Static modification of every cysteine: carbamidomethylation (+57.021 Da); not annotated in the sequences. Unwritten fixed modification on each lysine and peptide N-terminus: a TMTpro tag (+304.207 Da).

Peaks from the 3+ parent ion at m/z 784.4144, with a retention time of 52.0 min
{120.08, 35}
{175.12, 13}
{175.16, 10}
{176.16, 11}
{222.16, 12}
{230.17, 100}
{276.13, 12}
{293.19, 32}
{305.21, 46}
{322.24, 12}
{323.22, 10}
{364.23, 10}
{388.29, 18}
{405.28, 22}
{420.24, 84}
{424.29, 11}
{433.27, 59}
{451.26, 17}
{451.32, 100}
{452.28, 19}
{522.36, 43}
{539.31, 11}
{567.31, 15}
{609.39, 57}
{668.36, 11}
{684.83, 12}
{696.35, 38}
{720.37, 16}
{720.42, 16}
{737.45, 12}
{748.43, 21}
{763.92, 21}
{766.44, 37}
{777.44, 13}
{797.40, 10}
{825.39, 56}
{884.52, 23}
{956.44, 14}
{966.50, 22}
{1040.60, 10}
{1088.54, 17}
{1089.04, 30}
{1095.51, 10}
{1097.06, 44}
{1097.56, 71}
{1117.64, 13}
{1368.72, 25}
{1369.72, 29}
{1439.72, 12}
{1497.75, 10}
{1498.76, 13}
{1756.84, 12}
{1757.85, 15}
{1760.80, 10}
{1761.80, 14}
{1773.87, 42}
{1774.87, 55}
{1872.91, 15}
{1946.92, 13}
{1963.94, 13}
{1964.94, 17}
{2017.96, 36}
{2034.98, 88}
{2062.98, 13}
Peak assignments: y_1 +K (451.32); y_2 +A (522.36); y_3 +S (609.39); y_4 +Q (737.45); y_5 +F (884.52); y_7 +GV (1040.60); y_11^2+ (763.92); y_14^2+ +FEE (966.50); b_1 +D (420.24); b_2 +F (567.31); b_3 +E (696.35); b_4 +E (825.39); b_5 +M (956.44); b_9^2+ (684.83); y_4-NH3 (720.42); b_6-NH3 (1095.51); a_2 (539.31); a_3 (668.36); a_4 (797.40); imm(F) (120.08); whole tag (305.21)
Best candidate: DFEEMRQAGVFQSAK
Reliability: 0.99
Also possible: none found
Bonds covered: 12 of 14 | Source protein: Cytochrome c oxidase subunit 6C-2 (Cox6c2, P11951) | Neutral mass: 2350.221 Da | Stretches of unproven order: R6-A8

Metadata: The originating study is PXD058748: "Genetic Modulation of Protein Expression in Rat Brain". This one is from Rattus norvegicus. Sample details: material: whole brain. Digestion of the proteins employed trypsin. Run on Orbitrap Fusion, fragmented with HCD.